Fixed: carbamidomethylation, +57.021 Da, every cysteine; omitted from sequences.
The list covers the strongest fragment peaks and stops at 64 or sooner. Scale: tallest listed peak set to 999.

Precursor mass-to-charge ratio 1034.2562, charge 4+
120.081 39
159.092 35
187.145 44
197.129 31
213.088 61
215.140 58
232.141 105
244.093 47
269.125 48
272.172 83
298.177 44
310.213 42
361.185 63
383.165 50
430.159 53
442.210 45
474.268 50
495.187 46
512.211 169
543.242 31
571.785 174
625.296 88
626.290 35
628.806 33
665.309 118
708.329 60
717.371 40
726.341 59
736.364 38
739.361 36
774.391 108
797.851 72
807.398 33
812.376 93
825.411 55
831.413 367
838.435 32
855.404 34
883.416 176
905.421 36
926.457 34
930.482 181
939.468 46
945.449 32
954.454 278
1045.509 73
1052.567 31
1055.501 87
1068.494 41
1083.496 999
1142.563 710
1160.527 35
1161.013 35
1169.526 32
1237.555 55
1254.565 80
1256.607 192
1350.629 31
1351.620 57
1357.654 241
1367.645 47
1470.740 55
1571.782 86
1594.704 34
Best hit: RVMYDFAAEPGNNELTVNEGEIITITNPDVGGGWLEGR (prob. 99%)
Modified residues: none
Matched intensity: 82%
Backbone bonds with an ion: 20 of 37
Source protein: Sorting nexin-9 (SNX9, Q9Y5X1)
Residues: 6-43
Peaks accounted for:
120.081 39 F immonium
159.092 35 W immonium
187.145 44 int. LT-CO
197.129 31 int. LT-H2O
213.088 61 int. PD
215.140 58 int. LT
232.141 105 y2
244.093 47 int. NE
269.125 48 int. PGN
272.172 83 none
298.177 44 none
310.213 42 none
361.185 63 y3
383.165 50 none
430.159 53 int. NEGE
442.210 45 b7^2
474.268 50 y4
495.187 46 none
512.211 169 int. PGNNE
543.242 31 none
571.785 174 y11^2
625.296 88 int. PGNNEL
626.290 35 none
628.806 33 y12^2
665.309 118 b5
708.329 60 none
717.371 40 y6
726.341 59 none
736.364 38 none
739.361 36 none
774.391 108 y7
797.851 72 b14^2
807.398 33 none
812.376 93 b6
825.411 55 none
831.413 367 y8
838.435 32 none
855.404 34 none
883.416 176 b7
905.421 36 none
926.457 34 a8
930.482 181 y9
939.468 46 none
945.449 32 b17-H2O^2
954.454 278 b8
1045.509 73 y10
1052.567 31 none
1055.501 87 a9
1068.494 41 none
1083.496 999 b9
1142.563 710 y11
1160.527 35 none
1161.013 35 none
1169.526 32 none
1237.555 55 none
1254.565 80 none
1256.607 192 y12
1350.629 31 none
1351.620 57 b12
1357.654 241 y13
1367.645 47 none
1470.740 55 y14
1571.782 86 y15
1594.704 34 b14

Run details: Taxon: Homo sapiens. Fragmented by HCD.